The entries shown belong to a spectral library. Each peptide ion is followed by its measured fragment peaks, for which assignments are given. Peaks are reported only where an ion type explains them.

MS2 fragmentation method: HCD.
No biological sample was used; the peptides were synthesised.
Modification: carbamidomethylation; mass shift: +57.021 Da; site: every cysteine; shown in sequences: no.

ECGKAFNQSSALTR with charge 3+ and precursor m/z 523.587
120.081:46 "imm. F"|131.082:4 "int. SA-CO"|133.043:5 "imm. C(cam)"|
158.093:7 "y1-NH3"|159.077:4 "int. SA"|175.119:31 "y1"|
186.124:29 "y3-H2O++"|191.118:7 "int. AF-CO"|215.139:4 "int. LT"|
219.113:5 "int. AF"|228.098:5 "int. SSA-H2O"|243.109:5 "int. NQ"|
246.108:5 "int. SSA"|257.161:6 "int. GKA"|259.140:19 "y2-NH3"|
262.119:5 "int. FN"|272.070:25 "b2-H2O"|276.167:26 "y2"|
290.081:5 "b2"|329.091:6 "b3-H2O"|333.156:4 "int. AFN"|
372.224:8 "y3-NH3"|372.705:8 "y7-H2O++"|389.251:44 "y3"|
395.171:7 "b7-H2O++"|457.186:10 "b4-H2O"|460.288:53 "y4"|
528.224:35 "b5-H2O"|529.312:4 "y5-H2O"|547.320:100 "y5"|
616.343:6 "y6-H2O"|634.352:83 "y6"|647.298:8 "b12++"|
675.292:21 "b6-H2O"|693.305:4 "b6"|745.386:17 "y7-NH3"|
762.413:14 "y7"|789.335:7 "b7-H2O"|859.431:4 "y8-NH3"|
876.454:8 "y8"|1023.524:6 "y9"|1094.558:7 "y10"
Certainty: 99%

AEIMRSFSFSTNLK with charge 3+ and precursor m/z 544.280
120.081:10 "imm. F"|129.102:7 "y1-H2O"|147.113:4 "y1"|
173.092:26 "a2"|201.087:25 "b2"|475.287:4 "y4"|
562.320:15 "y5"|593.814:4 "y10++"|650.328:3 "y11-H2O++"|
659.334:32 "y11++"|706.872:5 "y12-H2O++"|709.389:8 "y6"|
715.877:100 "y12++"|771.393:5 "y13-H2O++"|780.397:13 "y13++"|
796.417:8 "y7"|835.413:3 "b7"|922.441:3 "b8"
Certainty: 99%

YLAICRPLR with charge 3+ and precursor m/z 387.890
136.076:30 "imm. Y"|157.133:8 "int. LA-CO"|175.119:4 "y1"|
185.128:6 "int. LA"|249.160:21 "a2"|277.154:4 "b2"|
351.199:2 "y5++"|385.256:2 "y3"|407.739:7 "y6++"|
443.257:100 "y7++"|494.279:2 "b8++"|499.800:39 "y8++"|
684.360:3 "y5-NH3"
Certainty: 99%

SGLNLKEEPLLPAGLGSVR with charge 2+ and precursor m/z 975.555
175.119:5 "y1"|372.189:9 "b4"|418.245:5 "y4"|
457.276:7 "a5"|468.250:12 "b5-NH3"|485.272:21 "b5"|
588.346:4 "y6"|613.371:11 "b6"|733.427:18 "y14++"|
742.409:25 "b7"|756.436:68 "y8"|789.964:9 "y15++"|
846.984:12 "y16++"|869.525:6 "y9"|871.453:73 "b8"|
903.521:7 "y17++"|966.542:54 "parent-H2O++"|982.606:3 "y10"|
1079.656:100 "y11"|1081.593:5 "b10"|1194.674:50 "b11"|
1208.700:34 "y12"|1337.745:54 "y13"|1465.840:21 "y14"|
1532.854:4 "b15"|1775.977:4 "b18"
Certainty: 99%